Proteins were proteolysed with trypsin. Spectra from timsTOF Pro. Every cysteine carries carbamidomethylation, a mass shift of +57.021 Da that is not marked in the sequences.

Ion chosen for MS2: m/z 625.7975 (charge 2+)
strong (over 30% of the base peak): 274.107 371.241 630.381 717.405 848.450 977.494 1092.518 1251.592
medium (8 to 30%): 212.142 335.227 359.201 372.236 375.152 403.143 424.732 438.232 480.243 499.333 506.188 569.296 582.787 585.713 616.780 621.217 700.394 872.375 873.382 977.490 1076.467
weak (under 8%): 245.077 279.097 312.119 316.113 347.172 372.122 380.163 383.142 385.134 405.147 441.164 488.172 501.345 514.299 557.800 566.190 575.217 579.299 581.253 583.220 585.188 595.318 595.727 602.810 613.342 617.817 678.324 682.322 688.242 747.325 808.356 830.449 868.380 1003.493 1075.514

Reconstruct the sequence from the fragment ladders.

Taking the precursor at m/z 625.7975 with its charge of 2+, we get a neutral mass of 1249.580 Da.

We read the y series from the C-terminus, starting from water plus a proton (19.018):
y 371.241: +352.223 = residues not identified by this step
y 499.333: +128.092 = K
y 630.381: +131.048 = M
y 717.405: +87.024 = S
y 848.450: +131.045 = M
y 977.490: +129.040 = E
y 1092.518: +115.028 = D
Mass difference, last y ion to MH+: 158.07 = possibly A + S, or G + T

Reading from the N-terminal end, the b series starts at a proton (1.007):
b 274.107: +273.100 = possibly C(+57.02) + L/I, or S + W
b 403.143: +129.036 = E
b 621.217: +218.074 = possibly A + M(+15.99), or M + S
b 1076.467: +455.250 = residues not identified by this step
The gap from the last b ion to the whole peptide (MH+, less water) is 156.11, which corresponds to R

Given the precursor mass, the b ion at 1076.467 and the y ion at 371.241 break bonds that are 196.11 apart: possibly P + V

Reading, N- to C-terminus: [158.07]DEMSMK[196.11]R (unresolved stretches are given as masses).

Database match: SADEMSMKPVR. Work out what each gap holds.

SA weighs 158.069, for the gap of 158.07.
PV weighs 196.121, for the gap of 196.11.
Total: 1249.579 Da calculated, 1249.580 Da from the precursor.

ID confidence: 99%
Annotated peaks:
m/z 245.077: internal-DE
m/z 274.107: b3
m/z 316.113: internal-ADE
m/z 347.172: internal-SMK
m/z 359.201: y6(2+)
m/z 371.241: y3
m/z 375.152: a4
m/z 385.134: b4-H2O
m/z 403.143: b4
m/z 424.732: y7(2+)
m/z 480.243: y8-H2O(2+)
m/z 499.333: y4
m/z 613.342: y5-NH3
m/z 616.780: parent-H2O(2+)
m/z 621.217: b6
m/z 630.381: y5
m/z 700.394: y6-NH3
m/z 717.405: y6
m/z 830.449: y7-H2O
m/z 848.450: y7
m/z 977.490: y8
m/z 1076.467: b10
m/z 1092.518: y9